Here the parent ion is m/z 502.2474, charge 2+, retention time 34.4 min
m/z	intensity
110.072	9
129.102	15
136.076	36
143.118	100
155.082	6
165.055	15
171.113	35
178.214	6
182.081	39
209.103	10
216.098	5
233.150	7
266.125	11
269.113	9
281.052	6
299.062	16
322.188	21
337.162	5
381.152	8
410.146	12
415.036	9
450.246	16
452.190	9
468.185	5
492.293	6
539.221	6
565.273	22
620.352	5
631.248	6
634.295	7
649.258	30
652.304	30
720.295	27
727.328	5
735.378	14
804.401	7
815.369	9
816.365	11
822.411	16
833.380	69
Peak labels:
110.072	imm H
136.076	imm Y
143.118	a2
171.113	b2
182.081	y1
209.103	int(AH)
266.125	int(HQ)
269.113	y2
322.188	int(IAH)
337.162	int(AHQ)
381.152	int(HQD)
450.246	int(IAHQ)
452.190	int(AHQD)
468.185	int(HQDS)
492.293	b5
620.352	b6
631.248	y5-H2O
649.258	y5
720.295	y6
735.378	b7
804.401	b8-H2O
815.369	y7-H2O
822.411	b8
833.380	y7
Proposed peptide: AVIAHQDSY - 99%
Modifications: none
Calculated mass: 1002.4771 Da
Mass error: +3.2 ppm
Share of listed intensity explained: 74%
Cleavages seen: 7 of 8
Protein's organism: Homo sapiens
Residues whose order the peaks leave open: A1-V2

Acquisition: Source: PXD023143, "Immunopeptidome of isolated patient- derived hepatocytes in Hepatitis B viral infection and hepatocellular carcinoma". Sample: Homo sapiens. Recorded for this sample: extract: HLA-I bound peptides (immunoprecipitation). Enzyme: none (no digestion step). Tandem mass spectra were obtained on Orbitrap Fusion Lumos by means of HCD fragmentation.